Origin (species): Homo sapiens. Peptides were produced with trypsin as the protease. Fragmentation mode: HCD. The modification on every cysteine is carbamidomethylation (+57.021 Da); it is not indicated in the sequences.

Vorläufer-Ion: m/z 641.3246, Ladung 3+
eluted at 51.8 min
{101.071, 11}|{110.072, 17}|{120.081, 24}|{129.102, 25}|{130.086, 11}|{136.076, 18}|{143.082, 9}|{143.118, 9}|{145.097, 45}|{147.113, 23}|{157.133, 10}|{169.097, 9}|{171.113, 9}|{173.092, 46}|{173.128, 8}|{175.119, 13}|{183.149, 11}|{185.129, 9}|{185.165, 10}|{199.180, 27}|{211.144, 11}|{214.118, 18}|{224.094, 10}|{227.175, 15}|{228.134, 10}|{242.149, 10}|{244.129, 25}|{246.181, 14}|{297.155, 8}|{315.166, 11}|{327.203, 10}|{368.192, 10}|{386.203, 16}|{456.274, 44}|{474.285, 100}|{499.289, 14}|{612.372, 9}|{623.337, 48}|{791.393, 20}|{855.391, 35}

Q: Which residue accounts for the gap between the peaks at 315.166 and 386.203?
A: Difference 71.037, in line with alanine (A) (residue mass 71.037).

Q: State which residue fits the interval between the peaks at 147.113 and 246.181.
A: A gap of 99.068 fits valine (V), residue mass 99.068.

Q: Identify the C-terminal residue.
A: The residue is lysine (K).

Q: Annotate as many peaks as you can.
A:
- y(1), 147.11
- y(2), 246.18
- y(7), 855.39
- b(2), 173.09
- b(3), 244.13
- b(4), 315.17
- b(5), 386.20
- b(6), 499.29
- b(7), 612.37
- y(1)-H2O, 129.10
- y(1)-NH3, 130.09
- y(7)-CH4SO, 791.39
- b(4)-H2O, 297.16
- b(5)-H2O, 368.19
- a(2), 145.10
- int AAA, 214.12
- int AAAI, 327.20
- imm(Y), 136.08

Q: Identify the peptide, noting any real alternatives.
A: TAAAAIILNNNPSYM[Oxidation]DVK (near certain, 99%)

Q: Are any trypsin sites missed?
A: The peptide contains none.

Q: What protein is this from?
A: Microsomal triglyceride transfer protein large subunit (MTTP, P55157), residues 541 to 558.

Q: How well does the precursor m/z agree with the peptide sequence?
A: The expected m/z is 641.3278, making the error -5.0 ppm.